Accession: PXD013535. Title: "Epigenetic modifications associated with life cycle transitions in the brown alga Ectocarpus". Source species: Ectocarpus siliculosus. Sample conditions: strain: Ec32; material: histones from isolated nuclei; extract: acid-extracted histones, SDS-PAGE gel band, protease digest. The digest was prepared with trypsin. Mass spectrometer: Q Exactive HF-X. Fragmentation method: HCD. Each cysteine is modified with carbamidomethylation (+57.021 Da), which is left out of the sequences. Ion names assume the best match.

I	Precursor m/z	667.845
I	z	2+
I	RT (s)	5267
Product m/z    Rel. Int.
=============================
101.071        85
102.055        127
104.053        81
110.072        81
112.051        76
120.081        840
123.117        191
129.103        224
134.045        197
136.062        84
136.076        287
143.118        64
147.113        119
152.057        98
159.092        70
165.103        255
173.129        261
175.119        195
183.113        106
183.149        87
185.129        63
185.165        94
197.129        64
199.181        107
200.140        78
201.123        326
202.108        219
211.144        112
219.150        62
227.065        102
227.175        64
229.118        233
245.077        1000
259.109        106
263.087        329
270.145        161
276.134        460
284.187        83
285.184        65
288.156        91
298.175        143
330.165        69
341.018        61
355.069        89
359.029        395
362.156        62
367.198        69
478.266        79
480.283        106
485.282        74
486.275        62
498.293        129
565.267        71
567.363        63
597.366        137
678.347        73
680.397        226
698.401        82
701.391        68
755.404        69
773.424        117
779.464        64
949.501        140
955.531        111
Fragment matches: 245.077 [y2-H2O], 120.081 [Imm-F], 276.134 [b2], 263.087 [y2], 134.045 [y1], 270.145 [int(LSS-H2O)], 298.175 [int(PLS)], 597.366 [int(PLSSLV)], 498.293 [int(PLSSL)], 102.055 [Imm-E], 773.424 [b7], 955.531 [b9-H2O], 259.109 [b2-NH3], 288.156 [int(LSS)], 101.071 [Imm-Q], 755.404 [b7-H2O], 330.165 [int(TVE)], 486.275 [b4], 362.156 [y3]
Call: FQPLSSLVTVED
How sure: 99%
Lower-ranked matches: none in contention
Modified residues: none
Elemental formula: C60H95N13O21
Cleavages seen: 6 of 11
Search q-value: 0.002
Protein's organism: Ectocarpus siliculosus
Precursor neutral mass: 1333.675 Da
Cleavage: one end was not made by the enzyme
Residues the ladder does not order: F1-Q2, P3-L4, S5-L7, V8-T9